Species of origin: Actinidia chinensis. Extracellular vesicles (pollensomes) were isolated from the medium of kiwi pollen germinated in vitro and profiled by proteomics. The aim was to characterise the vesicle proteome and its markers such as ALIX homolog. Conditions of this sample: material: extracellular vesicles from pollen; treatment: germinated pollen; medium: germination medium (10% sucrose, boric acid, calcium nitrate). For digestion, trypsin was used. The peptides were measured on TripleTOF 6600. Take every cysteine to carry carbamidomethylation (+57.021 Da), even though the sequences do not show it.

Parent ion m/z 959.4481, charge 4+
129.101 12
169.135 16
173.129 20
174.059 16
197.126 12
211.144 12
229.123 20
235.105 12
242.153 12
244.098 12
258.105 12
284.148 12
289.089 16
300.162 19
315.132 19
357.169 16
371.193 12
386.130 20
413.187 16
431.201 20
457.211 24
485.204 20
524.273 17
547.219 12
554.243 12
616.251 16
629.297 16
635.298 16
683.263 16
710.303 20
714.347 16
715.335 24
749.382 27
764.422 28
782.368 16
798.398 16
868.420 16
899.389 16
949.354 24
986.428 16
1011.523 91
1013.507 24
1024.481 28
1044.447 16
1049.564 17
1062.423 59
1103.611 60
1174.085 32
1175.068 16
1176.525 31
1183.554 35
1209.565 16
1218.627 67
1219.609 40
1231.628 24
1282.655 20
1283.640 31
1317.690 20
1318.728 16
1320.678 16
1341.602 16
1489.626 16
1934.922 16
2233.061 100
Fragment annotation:
ion	m/z
y6	714.347
y9 +PSL	1011.523
y11 +GD	1183.554
y12 +V	1282.655
y21	2233.061
b4	431.201
b8	949.354
b9 +L	1062.423
b13	1489.626
b3-H2O	284.148
b4-H2O	413.187
int. QDA	315.132
int. ELQ	371.193
Rank 1: MAVEDCQDLLQDAIGELQASFSMVGDPSLHTVSDR, good
Mods: only the fixed ones
Monoisotopic mass: 3833.7546 Da
Neutral mass: 3833.763 Da
Residues the ladder does not order: M1-E4, D5-D8, L10-A13, G15-M23, G25-D26, P27-L29, H30-R35